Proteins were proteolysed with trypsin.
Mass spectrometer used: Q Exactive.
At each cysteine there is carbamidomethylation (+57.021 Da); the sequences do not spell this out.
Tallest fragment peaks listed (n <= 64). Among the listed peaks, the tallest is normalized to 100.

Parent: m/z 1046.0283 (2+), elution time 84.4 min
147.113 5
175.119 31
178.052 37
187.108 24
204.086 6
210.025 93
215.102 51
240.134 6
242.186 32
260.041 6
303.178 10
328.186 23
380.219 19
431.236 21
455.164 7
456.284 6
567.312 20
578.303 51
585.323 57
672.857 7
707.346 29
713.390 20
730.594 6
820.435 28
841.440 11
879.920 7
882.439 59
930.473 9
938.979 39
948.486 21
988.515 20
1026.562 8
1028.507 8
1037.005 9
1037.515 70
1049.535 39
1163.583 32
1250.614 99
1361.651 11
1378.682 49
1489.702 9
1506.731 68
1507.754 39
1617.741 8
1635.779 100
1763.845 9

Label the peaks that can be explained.
175.119 y1 +R
303.178 y2 +Q
431.236 y3 +Q
578.303 y4 +F
707.346 y5 +E
820.435 y6 +L
948.486 y7 +Q
1049.535 y8 +T
1163.583 y9 +N
1250.614 y10 +S
1378.682 y11 +Q
1506.731 y12 +Q
1635.779 y13 +E
882.439 y14^2+ +K
938.979 y15^2+ +L
988.515 y16^2+ +V
215.102 b2 +DV
328.186 b3 +L
456.284 b4 +K
585.323 b5 +E
713.390 b6 +Q
841.440 b7 +Q
930.473 y7-H2O
1361.651 y11-NH3
1489.702 y12-NH3
567.312 b5-H2O
187.108 a2
1037.515 prec-NH3^2+
242.186 internal LK

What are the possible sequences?
DVLKEQQSNTQLEFQQR
Certainty: confident, 99%

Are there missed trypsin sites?
n = 1; after K4.

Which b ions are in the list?
b2, b3, b4, b5, b6 and b7.

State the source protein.
Eukaryotic translation initiation factor 5B (eIF5B, Q9NJH7), residues 698 to 714; it is shared, with other genes numbering 2.